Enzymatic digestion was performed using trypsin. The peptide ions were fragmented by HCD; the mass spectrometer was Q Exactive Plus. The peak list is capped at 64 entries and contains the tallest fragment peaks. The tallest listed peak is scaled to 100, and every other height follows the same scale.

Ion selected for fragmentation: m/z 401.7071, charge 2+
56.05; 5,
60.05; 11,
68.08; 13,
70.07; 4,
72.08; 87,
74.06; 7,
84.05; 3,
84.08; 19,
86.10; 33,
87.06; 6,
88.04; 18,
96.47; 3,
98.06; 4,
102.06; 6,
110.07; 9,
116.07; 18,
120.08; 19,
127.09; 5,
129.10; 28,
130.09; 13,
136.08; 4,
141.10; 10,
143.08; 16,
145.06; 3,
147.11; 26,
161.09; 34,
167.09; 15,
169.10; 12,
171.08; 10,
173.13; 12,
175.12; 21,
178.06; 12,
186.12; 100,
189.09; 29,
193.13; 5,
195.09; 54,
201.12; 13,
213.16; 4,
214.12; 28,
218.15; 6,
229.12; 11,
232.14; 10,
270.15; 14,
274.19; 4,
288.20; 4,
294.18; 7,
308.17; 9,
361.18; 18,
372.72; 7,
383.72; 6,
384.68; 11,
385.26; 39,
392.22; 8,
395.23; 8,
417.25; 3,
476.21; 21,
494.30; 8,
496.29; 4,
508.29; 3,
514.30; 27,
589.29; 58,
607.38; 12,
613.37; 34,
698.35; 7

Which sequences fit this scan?
NVLDEGR (prob. 98%)

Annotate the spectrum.
72.08 -> V immonium, 84.05 -> E-H2O immonium, 86.10 -> L/I immonium, 87.06 -> a1, 88.04 -> D immonium, 102.06 -> E immonium, 175.12 -> y1, 186.12 -> a2, 214.12 -> b2, 232.14 -> y2, 361.18 -> y3, 476.21 -> y4, 589.29 -> y5

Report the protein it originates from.
V-type proton ATPase subunit E (WBGene00304643, A0A8R1Z9W5, Pristionchus pacificus), residues 116 to 122.

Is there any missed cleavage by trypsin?
The peptide contains none.

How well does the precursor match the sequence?
A theoretical m/z of 401.7063 puts the error at +1.9 ppm.